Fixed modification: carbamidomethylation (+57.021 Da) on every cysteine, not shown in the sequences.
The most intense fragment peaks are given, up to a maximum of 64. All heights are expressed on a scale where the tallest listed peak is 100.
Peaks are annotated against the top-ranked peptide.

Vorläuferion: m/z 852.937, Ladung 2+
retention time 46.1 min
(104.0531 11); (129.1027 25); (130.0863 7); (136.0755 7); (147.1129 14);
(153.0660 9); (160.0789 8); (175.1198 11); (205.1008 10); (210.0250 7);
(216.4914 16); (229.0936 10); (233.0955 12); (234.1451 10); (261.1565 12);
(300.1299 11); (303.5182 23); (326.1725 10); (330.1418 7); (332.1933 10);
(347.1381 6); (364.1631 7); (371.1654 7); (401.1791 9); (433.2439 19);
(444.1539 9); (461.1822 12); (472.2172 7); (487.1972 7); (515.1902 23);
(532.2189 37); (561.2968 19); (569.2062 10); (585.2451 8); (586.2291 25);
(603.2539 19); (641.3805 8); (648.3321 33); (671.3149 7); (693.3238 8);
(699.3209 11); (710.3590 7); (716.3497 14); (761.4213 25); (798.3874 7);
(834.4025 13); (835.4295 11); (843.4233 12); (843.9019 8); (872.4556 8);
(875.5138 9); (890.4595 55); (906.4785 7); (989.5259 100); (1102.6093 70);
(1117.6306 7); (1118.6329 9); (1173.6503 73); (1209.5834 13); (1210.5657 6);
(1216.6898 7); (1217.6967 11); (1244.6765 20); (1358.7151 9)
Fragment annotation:
* 989.5259 = y9
* 1173.6503 = y11
* 1102.6093 = y10
* 890.4595 = y8
* 532.2189 = b5
* 648.3321 = y6
* 761.4213 = y7
* 129.1027 = y1-H2O
* 586.2291 = b6-NH3
* 515.1902 = b5-NH3
* 1244.6765 = y12
* 561.2968 = y5
* 433.2439 = y4
* 603.2539 = b6
* 147.1129 = y1
* 461.1822 = b4
* 261.1565 = y2
* 233.0955 = b2
* 300.1299 = internal NNA
* 104.0531 = M immonium
* 699.3209 = b7-NH3
* 205.1008 = a2
* 332.1933 = y3
* 229.0936 = internal NN
* 401.1791 = internal TNNA
* 444.1539 = b4-NH3
* 1358.7151 = y13
* 872.4556 = y8-H2O
* 585.2451 = b6-H2O
* 130.0863 = y1-NH3
* 330.1418 = internal TNN
* 798.3874 = b8-NH3
* 371.1654 = internal NNAA
* 347.1381 = b3
First choice: MTNNAAIVELSQTANK (confidence 0.99)
Modifications: none
Chemical formula: C70H121N21O26S
Calculated mass: 1703.8512 Da
Bonds covered: 14 of 15
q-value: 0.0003
Precursor neutral mass: 1703.859 Da
Order not shown by the fragments: M1-T2

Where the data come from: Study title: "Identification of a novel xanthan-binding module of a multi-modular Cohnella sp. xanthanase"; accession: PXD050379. The sample originates from Cohnella sp. Peptides were produced with trypsin as the protease. Instrument: Q Exactive HF, HCD.